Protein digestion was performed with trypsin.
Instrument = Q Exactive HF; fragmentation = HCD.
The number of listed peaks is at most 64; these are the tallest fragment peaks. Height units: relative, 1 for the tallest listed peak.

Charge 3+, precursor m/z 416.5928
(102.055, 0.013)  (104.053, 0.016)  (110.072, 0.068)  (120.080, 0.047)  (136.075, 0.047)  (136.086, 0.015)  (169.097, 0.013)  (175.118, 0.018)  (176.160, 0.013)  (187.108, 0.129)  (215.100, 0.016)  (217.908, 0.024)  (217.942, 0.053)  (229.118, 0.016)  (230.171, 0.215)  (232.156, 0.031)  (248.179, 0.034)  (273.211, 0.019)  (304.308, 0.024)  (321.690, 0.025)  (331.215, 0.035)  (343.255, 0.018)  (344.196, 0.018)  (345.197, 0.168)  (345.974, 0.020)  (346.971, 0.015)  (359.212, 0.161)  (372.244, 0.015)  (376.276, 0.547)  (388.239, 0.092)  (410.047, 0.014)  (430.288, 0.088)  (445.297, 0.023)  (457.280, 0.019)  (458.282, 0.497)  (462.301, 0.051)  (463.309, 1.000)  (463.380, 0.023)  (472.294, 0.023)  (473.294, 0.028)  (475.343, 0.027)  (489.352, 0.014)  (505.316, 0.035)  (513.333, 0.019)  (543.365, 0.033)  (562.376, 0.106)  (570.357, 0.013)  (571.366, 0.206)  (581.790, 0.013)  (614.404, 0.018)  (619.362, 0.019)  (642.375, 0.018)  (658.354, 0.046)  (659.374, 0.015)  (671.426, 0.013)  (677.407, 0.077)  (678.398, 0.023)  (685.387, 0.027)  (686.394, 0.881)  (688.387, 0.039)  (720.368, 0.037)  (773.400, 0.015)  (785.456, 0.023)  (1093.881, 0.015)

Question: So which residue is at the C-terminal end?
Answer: It is lysine (K).

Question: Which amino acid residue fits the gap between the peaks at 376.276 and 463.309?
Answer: That is a gap of 87.033, so it matches serine (S) (residue mass 87.032).

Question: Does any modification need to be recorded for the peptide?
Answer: Yes - a TMT 6/10/11-plex tag on the N-terminus and a TMT 6/10/11-plex tag on K7.

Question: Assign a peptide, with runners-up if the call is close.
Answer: (tmt)-DLLDVSK(tmt)
ID confidence: probable

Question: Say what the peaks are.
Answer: 463.309: y2 | 686.394: b4 | 376.276: y1 | 458.282: b2 | 230.171: whole tag | 571.366: b3 | 345.197: b1 | 187.108: internal VS | 562.376: y3 | 430.288: a2 | 677.407: y4 | 543.365: a3 | 232.156: y2^2+ | 445.297: y2-H2O | 785.456: b5 | 229.118: internal LD | 169.097: internal VS-H2O

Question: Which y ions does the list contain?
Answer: y1, y2, y3 and y4.

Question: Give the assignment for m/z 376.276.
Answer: It is y1 at m/z 376.276: the last residue (K), charge 1+.